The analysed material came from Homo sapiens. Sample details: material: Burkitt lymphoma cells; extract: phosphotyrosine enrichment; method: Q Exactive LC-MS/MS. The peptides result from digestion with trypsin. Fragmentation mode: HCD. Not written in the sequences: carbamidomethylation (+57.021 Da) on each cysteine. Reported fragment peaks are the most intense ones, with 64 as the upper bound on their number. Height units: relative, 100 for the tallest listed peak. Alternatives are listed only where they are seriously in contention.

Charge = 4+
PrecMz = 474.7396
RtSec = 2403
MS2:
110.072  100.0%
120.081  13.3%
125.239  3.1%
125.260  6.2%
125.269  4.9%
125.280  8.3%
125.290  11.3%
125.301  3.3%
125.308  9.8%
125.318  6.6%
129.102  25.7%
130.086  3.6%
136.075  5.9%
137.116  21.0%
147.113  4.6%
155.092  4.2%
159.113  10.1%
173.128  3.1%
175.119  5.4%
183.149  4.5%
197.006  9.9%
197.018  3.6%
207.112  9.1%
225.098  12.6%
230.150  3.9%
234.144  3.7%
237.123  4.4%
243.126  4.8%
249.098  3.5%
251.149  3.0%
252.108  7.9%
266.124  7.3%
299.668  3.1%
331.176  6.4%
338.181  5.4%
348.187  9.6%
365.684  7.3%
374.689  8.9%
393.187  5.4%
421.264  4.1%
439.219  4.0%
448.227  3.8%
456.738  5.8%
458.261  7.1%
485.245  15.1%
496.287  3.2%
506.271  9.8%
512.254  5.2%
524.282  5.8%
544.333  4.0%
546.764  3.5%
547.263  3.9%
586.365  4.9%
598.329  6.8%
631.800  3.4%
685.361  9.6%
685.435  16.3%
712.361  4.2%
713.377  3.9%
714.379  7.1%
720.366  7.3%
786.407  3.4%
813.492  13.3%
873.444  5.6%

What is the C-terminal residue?
Lysine, written K.

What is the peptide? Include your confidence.
HSVSIHSFQSTSLHNSK
Posterior probability: 99%

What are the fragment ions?
y1 = 147.113, y2 = 234.144, y3 = 348.187, y4 = 485.245, y4(2+) = 243.126, y5 = 598.329, y5(2+) = 299.668, y6 = 685.361, y7 = 786.407, y8 = 873.444, b2 = 225.098, b5 = 524.282, b6(2+) = 331.176, b7(2+) = 374.689, b8(2+) = 448.227, b9(2+) = 512.254, y1-H2O = 129.102, y1-NH3 = 130.086, b4-H2O = 393.187, b5-H2O = 506.271, b7-H2O(2+) = 365.684, b8-H2O(2+) = 439.219, b10-H2O(2+) = 546.764, a5 = 496.287, internal IH = 251.149, internal HN = 252.108, internal SIH = 338.181, immonium H = 110.072, immonium F = 120.081, b10-H2O(2+) isotope = 547.263

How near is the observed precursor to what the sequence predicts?
Calculation gives m/z 474.7394, hence an error of +0.4 ppm.